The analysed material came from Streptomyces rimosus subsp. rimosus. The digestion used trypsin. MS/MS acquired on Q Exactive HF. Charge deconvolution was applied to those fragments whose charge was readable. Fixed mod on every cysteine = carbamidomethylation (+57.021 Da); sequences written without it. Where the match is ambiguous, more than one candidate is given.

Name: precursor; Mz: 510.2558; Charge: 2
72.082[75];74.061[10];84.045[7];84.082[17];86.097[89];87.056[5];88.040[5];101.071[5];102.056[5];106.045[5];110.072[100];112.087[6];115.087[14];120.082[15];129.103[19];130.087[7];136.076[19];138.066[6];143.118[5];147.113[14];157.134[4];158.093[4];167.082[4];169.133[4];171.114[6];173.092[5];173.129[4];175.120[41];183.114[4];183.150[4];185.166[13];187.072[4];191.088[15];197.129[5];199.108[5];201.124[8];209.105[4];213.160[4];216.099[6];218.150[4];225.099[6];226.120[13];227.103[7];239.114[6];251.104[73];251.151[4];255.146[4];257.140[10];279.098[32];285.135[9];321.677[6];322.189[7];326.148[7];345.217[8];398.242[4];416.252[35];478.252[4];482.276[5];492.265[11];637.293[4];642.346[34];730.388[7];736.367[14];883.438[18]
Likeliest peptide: DYVPEPTAK (98%)
Molecular formula: C46H70N10O16
Monoisotopic mass: 1018.4971 Da
Mass error: -0.1 ppm
Matched intensity: 41%
Cleavages seen: 5 of 8
Observed mass: 1018.497 Da
Annotation:
72.082[75] immonium V;74.061[10] immonium T;84.045[7] immonium E-H2O;84.082[17] immonium K-NH3;86.097[89] none;87.056[5] none;88.040[5] a1;101.071[5] none;102.056[5] immonium E;106.045[5] none;110.072[100] none;112.087[6] none;115.087[14] none;120.082[15] none;129.103[19] y1-H2O;130.087[7] y1-NH3;136.076[19] immonium Y;138.066[6] none;143.118[5] none;147.113[14] y1;157.134[4] none;158.093[4] none;167.082[4] none;169.133[4] none;171.114[6] none;173.092[5] none;173.129[4] none;175.120[41] none;183.114[4] none;183.150[4] none;185.166[13] none;187.072[4] none;191.088[15] none;197.129[5] none;199.108[5] none;201.124[8] y2-NH3;209.105[4] none;213.160[4] none;216.099[6] none;218.150[4] y2;225.099[6] none;226.120[13] none;227.103[7] none;239.114[6] none;251.104[73] a2;251.151[4] none;255.146[4] none;257.140[10] none;279.098[32] b2;285.135[9] none;321.677[6] y6^2;322.189[7] none;326.148[7] none;345.217[8] none;398.242[4] y4-H2O;416.252[35] y4;478.252[4] none;482.276[5] none;492.265[11] none;637.293[4] none;642.346[34] y6;730.388[7] none;736.367[14] none;883.438[18] none